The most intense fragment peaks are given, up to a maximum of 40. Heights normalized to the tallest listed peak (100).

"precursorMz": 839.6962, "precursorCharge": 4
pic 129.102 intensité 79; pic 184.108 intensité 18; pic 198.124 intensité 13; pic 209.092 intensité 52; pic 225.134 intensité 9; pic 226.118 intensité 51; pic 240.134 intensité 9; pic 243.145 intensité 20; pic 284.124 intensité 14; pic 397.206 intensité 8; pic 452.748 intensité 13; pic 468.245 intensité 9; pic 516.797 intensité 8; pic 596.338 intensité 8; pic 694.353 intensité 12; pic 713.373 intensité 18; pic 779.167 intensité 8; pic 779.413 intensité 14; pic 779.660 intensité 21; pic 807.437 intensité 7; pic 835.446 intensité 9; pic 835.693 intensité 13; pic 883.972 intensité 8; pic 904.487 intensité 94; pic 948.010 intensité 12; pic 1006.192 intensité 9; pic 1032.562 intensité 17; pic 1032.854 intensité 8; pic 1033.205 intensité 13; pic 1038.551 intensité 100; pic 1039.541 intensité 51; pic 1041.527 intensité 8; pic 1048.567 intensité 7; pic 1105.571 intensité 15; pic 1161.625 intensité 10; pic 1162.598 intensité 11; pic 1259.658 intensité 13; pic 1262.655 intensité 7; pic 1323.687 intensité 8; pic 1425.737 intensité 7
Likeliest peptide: NKPGEIAKYMETVKLLDYTEKPLYENLR
Match confidence: very likely
Next best: none found
Modified residues: none; Calculated mass: 3354.7534 Da; Organism: Homo sapiens; Residues whose order the peaks leave open: N1-K2, G4-A7, Y9-V13, L15-D17, Y18-T19, Y24-R28
Peak labels:
- y5+, 694.353
- y6+, 807.437
- y7+, 904.487
- y7++, 452.748
- y8++, 516.797
- y9+, 1161.625
- y11+, 1425.737
- y11++, 713.373
- y14++, 883.972
- y15++, 948.010
- y20++, 1259.658
- y21++, 1323.687
- y25+++, 1006.192
- y26+++, 1038.551
- y26++++, 779.167
- b2+, 243.145
- b20++, 1162.598
- b2-H2O+, 225.134
- b2-NH3+, 226.118
- p-NH3++++, 835.446
- int. PGE, 284.124
- int. PGEI, 397.206
- int. PGEIA, 468.245
- int. PGEIAK, 596.338
- y26++++ iso1, 779.413
- y26++++ iso2, 779.660
- p-NH3++++ iso1, 835.693

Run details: The sample was obtained from Homo sapiens. The protease here was trypsin. Ions fragmented via HCD.